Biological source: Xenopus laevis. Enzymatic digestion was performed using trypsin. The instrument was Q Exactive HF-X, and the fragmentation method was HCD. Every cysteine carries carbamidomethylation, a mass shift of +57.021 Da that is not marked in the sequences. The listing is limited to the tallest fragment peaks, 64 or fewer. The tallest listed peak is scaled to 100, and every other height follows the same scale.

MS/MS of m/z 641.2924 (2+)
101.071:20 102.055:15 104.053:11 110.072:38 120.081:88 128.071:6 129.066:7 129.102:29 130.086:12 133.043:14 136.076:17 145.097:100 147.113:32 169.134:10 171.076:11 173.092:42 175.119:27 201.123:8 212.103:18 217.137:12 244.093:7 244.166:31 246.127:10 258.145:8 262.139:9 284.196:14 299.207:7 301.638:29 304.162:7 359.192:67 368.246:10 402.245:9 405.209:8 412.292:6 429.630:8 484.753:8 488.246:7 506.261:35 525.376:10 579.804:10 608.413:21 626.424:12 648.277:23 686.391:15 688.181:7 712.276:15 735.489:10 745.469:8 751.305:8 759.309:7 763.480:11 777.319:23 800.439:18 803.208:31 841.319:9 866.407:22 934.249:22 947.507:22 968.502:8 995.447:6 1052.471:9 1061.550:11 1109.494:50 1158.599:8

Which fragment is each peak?
y1 +K (147.11); y2 +D (262.14); y3 +P (359.19); y4 +F (506.26); y7 +SCI (866.41); y8 +E (995.45); y9 +G (1052.47); y10 +G (1109.49); b2 +TA (173.09); y1-H2O (129.10); y1-NH3 (130.09); y4-H2O (488.25); b3-H2O (212.10); a2 (145.10); AG-CO internal (101.07); AG internal (129.07); GGE internal (244.09); immonium E (102.06); immonium F (120.08); immonium C(cam) (133.04)

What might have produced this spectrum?
TAGGESCIFPDK [0.99]